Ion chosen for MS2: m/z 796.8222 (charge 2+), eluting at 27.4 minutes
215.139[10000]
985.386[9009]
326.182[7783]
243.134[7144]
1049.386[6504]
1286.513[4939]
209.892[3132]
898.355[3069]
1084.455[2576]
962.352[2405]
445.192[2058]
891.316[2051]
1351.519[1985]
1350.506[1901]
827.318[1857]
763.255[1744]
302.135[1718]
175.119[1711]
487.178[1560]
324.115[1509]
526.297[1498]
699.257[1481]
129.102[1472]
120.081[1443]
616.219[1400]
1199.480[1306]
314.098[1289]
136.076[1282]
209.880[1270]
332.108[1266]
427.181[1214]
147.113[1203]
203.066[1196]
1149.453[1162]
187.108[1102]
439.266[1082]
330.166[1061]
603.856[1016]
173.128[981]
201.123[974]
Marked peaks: {"175.119": "y1 +R", "324.115": "y2 +C[Methylthio]", "487.178": "y3 +Y", "616.219": "y4 +E", "763.255": "y5 +M[Oxidation]", "891.316": "y6 +Q", "962.352": "y7 +A", "1049.386": "y8 +S", "1350.506": "y11 +SDV", "243.134": "b2 +LE", "330.166": "b3 +S", "445.192": "b4 +D", "699.257": "y5-CH4SO", "827.318": "y6-CH4SO", "898.355": "y7-CH4SO", "985.386": "y8-CH4SO", "1084.455": "y9-CH4SO", "1199.480": "y10-CH4SO", "1286.513": "y11-CH4SO", "427.181": "b4-H2O", "215.139": "a2", "187.108": "internal VS", "203.066": "internal SD", "302.135": "internal SDV", "314.098": "internal ESD-H2O", "332.108": "internal ESD", "136.076": "immonium Y", "1351.519": "y11 M+1"}
Call: LESDVSAQM[Oxidation]EYC[Methylthio]R (0.99)
Molecular formula: C63H101N17O25S3
Calculated monoisotopic mass: 1591.6317 Da
Source protein: Fibrinogen beta chain (FGB, P02675)
Taxon: Homo sapiens

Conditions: The study covers Caenorhabditis elegans and Homo sapiens. Sample details: strain: HEK293; material: cells; extract: anti-HA immunoprecipitate; method: Q Exactive HF, HCD. Peptides were produced with trypsin as the protease. Fragmented by HCD.